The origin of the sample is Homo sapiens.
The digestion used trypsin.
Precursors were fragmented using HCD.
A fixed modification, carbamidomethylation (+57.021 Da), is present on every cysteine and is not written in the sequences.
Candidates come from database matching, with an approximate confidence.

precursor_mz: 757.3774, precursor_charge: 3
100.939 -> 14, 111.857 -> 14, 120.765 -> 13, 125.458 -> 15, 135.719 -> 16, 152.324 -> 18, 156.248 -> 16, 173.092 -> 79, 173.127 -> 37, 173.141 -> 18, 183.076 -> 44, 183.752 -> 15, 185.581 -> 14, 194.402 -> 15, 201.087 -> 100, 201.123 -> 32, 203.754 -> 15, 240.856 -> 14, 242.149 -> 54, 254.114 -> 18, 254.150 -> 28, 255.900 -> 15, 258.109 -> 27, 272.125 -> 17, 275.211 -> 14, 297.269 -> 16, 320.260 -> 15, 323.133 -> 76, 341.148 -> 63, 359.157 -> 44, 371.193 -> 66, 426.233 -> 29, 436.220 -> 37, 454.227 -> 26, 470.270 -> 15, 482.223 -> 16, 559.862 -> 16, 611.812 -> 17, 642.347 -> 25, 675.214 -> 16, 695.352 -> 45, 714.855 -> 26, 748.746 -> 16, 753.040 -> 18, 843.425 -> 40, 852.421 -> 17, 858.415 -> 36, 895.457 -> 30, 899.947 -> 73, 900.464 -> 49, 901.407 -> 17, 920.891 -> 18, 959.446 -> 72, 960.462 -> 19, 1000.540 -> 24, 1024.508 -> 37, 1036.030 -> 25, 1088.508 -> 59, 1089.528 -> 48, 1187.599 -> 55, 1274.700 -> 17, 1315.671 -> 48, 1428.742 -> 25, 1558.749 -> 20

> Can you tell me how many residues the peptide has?
A total of 20 residues.

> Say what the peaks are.
* 173.092 = a2
* 183.076 = b2-18
* 201.087 = b2
* 254.114 = b3-18
* 272.125 = b3
* 275.211 = y2
* 341.148 = b4-18
* 359.157 = b4
* 371.193 = int(LQE)
* 454.227 = b5-18
* 695.352 = y6
* 714.855 = y12(2+)
* 858.415 = y7
* 895.457 = y8-64
* 899.947 = y15(2+)
* 959.446 = y8
* 1088.508 = y9
* 1558.749 = b14-17

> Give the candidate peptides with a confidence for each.
EAASILQELQVETYGSM[Oxidation]EKK
Assignment confidence: secure
Also possible: none

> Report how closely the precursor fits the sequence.
From the calculated m/z, 757.3789, an error of -1.9 ppm follows.

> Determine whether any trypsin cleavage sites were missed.
missed=1; after K19.

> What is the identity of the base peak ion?
m/z 201.087 represents b2, namely the first 2 residues (EA), charge 1+.

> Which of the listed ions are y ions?
y2, y6, y7, y8, y9, y12 and y15.